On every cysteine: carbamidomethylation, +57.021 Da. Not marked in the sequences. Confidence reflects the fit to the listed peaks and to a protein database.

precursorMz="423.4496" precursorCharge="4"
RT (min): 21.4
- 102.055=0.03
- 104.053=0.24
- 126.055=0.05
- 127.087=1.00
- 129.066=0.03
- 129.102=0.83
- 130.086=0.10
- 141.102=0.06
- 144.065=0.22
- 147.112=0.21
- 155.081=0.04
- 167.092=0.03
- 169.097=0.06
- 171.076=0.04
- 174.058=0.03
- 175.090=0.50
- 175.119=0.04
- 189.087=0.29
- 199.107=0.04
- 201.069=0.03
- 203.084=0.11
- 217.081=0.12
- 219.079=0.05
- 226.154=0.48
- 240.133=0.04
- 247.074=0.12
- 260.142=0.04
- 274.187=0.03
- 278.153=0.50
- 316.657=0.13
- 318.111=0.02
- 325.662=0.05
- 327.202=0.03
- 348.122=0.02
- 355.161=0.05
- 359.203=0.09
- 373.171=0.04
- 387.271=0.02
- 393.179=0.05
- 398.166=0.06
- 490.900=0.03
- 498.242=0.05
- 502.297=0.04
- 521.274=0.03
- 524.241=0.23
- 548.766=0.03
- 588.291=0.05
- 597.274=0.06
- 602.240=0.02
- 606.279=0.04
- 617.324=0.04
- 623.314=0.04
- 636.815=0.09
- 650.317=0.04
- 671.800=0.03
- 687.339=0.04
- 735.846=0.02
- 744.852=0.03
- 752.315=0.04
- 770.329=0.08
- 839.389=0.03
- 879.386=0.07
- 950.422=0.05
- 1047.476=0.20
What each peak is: 102.055 is E immonium, 104.053 is M immonium, 129.102 is y1-H2O+, 130.086 is y1-NH3+, 147.112 is y1+, 175.090 is a2+, 203.084 is b2+, 260.142 is y2-H2O+, 278.153 is y2+, 316.657 is y5-H2O++, 318.111 is b3+, 325.662 is y5++, 327.202 is internal TPK, 348.122 is internal MDT, 355.161 is internal DEK-H2O, 373.171 is internal DEK, 393.179 is y3+, 398.166 is internal PAGGD, 521.274 is y4+, 524.241 is y10++, 588.291 is y11++, 636.815 is y12++, 650.317 is y5+, 687.339 is y13++, 735.846 is y14-H2O++, 744.852 is y14++, 879.386 is y8+, 950.422 is y9+, 1047.476 is y10+
Top candidate: AMDTPKPAGGDEKDMK
Assignment confidence: secure
Mods: none
Monoisotopic mass: 1689.7702 Da
Error: -0.5 ppm
Cleavages seen: 12 of 15

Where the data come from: Species: Homo sapiens. Conditions of this sample: method: strong cation exchange fractionation; extract: strong cation exchange peptide fraction; fraction: SCX fraction 4. Cleavage enzyme: trypsin. Ion dissociation was performed by HCD.